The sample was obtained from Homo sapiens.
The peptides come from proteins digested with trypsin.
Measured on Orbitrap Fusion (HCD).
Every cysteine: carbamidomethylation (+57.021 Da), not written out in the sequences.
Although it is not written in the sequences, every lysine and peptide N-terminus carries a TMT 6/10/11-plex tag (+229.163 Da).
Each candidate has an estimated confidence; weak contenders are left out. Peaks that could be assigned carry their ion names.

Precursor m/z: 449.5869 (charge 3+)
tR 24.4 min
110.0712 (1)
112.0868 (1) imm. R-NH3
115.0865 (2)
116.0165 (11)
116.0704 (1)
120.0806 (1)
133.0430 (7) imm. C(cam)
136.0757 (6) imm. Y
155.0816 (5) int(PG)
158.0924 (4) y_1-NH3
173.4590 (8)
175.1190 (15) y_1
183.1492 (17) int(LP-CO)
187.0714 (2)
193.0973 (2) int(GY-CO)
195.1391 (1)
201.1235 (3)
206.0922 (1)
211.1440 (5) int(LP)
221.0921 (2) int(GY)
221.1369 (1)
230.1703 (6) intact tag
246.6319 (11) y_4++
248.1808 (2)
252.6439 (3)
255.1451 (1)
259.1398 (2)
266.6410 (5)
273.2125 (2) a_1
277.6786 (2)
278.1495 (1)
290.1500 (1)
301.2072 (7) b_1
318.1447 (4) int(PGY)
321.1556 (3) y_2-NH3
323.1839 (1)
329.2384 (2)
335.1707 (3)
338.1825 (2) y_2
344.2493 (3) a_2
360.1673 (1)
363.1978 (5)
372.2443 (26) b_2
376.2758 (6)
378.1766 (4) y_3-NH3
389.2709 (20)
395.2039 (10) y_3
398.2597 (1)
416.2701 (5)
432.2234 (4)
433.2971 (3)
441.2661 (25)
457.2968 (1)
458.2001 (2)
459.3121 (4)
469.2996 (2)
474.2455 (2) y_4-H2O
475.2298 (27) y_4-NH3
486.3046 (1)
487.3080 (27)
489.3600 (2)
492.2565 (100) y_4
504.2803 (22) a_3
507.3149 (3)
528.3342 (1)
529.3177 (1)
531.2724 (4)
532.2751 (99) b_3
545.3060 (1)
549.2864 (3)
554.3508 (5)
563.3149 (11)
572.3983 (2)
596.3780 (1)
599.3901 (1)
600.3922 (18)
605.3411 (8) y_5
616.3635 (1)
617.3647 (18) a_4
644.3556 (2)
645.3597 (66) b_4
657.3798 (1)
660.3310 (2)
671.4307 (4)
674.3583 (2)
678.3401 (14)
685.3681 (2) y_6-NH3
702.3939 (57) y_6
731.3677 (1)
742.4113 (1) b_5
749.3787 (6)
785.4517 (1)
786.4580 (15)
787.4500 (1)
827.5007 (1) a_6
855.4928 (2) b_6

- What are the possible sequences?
  AACLPLPGYR
Confidence: 0.99

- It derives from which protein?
  Plastin-2 (LCP1, P13796), residues 40 to 49.

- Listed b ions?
  b1, b2, b3, b4, b5 and b6.

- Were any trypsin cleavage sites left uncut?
  There are none.

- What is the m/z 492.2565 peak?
  m/z 492.2565 is labelled y_4, which refers to the last 4 residues (PGYR), charge 1+.